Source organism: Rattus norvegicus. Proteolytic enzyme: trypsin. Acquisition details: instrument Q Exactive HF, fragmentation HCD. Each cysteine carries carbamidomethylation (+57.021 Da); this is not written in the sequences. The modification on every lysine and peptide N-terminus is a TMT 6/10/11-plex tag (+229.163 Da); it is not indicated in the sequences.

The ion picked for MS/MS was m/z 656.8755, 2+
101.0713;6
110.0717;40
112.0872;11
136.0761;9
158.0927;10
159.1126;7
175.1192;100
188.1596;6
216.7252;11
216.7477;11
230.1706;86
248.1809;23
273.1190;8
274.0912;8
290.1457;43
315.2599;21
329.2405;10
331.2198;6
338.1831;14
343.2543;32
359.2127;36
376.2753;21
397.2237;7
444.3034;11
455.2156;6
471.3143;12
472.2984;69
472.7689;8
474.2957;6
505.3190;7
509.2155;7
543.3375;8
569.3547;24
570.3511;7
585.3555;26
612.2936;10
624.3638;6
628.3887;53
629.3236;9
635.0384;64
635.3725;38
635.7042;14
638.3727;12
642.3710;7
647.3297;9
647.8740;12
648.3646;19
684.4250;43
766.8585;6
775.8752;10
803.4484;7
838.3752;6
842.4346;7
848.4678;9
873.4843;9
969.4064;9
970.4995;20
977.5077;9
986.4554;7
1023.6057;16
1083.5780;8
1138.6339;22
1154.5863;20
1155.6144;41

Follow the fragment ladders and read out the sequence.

The neutral mass calculated from the precursor m/z 656.8755 and charge 2+ is 1311.736 Da.

y series, read from the C-terminus, starting from water plus a proton (19.018):
y1 175.1192: +156.1014 = R
y2 290.1457: +115.0265 = D
y ion 629.3236: +339.1779 = an unread stretch
y ion 842.4346: +213.1110 = a gap (could be G + R, or N + V, in either order)
y ion 970.4995: +128.0649 = Q
Beyond the last y ion, up to the whole peptide (MH+): 342.24 = L/I with the terminal +229.16

b ions, from the N-terminus, starting at a proton (1.007):
b1 343.2543: +342.2470 = L/I with the terminal +229.16
b2 471.3143: +128.0600 = Q
b3 585.3555: +114.0412 = N
b4 684.4250: +99.0695 = V
b ion 1023.6057: +339.1807 = an unread stretch
b ion 1138.6339: +115.0282 = D
From the last b ion to the whole peptide (MH+ - H2O): 156.10 = R

That gives LQNV<gap 339.1807>DR; these steps do not settle the rest. L is written for L/I.

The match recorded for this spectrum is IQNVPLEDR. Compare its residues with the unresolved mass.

PLE accounts for the 339.1807 gap (calc. 339.179).
Its calculated mass is 1311.735 Da, and the precursor gives 1311.736.

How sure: almost certain
Explained peaks:
175.1192 → y1
290.1457 → y2
629.3236 → y5
842.4346 → y7
970.4995 → y8
343.2543 → b1
471.3143 → b2
585.3555 → b3
684.4250 → b4
1023.6057 → b7
1138.6339 → b8
158.0927 → y1-NH3
273.1190 → y2-NH3
612.2936 → y5-NH3
315.2599 → a1
647.8740 → precursor-H2O++
648.3646 → precursor-NH3++
455.2156 → internal-PLED
101.0713 → immonium Q
112.0872 → immonium R-NH3
230.1706 → cleaved tag